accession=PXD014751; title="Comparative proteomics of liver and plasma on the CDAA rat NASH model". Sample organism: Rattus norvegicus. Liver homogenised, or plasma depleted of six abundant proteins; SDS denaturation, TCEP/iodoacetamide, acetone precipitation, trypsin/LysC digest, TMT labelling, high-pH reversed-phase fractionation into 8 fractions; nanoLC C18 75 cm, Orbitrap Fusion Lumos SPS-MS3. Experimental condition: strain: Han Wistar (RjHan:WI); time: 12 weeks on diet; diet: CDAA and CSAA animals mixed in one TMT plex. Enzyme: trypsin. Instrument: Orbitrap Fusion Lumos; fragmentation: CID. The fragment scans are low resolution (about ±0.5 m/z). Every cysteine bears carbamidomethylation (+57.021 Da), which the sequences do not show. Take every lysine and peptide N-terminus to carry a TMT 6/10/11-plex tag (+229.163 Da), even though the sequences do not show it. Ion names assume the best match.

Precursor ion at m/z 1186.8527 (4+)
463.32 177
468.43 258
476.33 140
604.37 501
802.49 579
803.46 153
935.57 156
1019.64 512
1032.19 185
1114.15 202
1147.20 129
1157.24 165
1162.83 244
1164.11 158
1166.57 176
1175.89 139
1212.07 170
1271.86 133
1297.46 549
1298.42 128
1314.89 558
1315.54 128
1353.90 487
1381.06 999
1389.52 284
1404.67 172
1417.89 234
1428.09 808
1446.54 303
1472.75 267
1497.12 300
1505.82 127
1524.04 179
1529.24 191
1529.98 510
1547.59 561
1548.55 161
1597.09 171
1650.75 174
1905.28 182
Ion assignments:
y2 +SK: 463.32
y4 +KD: 935.57
y4²⁺: 468.43
y15²⁺: 1162.83
y16²⁺ +V: 1212.07
y18²⁺ +GL: 1297.46
y19²⁺ +L: 1353.90
y20²⁺ +A: 1389.52
y21²⁺ +N[+0.9840]: 1446.54
y22²⁺ +T: 1497.12
y23²⁺ +T: 1547.59
y23³⁺: 1032.19
y26³⁺ +EFV: 1157.24
y32³⁺: 1381.06
y34³⁺ +FQ: 1472.75
b2 +VF: 476.33
b3 +Q: 604.37
b5 +PT: 802.49
b10: 1404.67
b12 +FV: 1650.75
b31²⁺: 1905.28
b33³⁺ +KD: 1428.09
y33-H2O³⁺: 1417.89
b5 isotope: 803.46
Likeliest peptide: VFQPTPCSEEFVTTN[+0.9840]ALGLVEFYRTFEETADKDSK
Confidence in the match: low, 50%
Other possibilities: VFQPTPCSEEFVTTNALGLVEFYRTFEETADKDSK with an M+1 precursor (very low, 30%); something unlisted (very low, 20%)
The 1 Da shift has two readings: isotope or deamidation.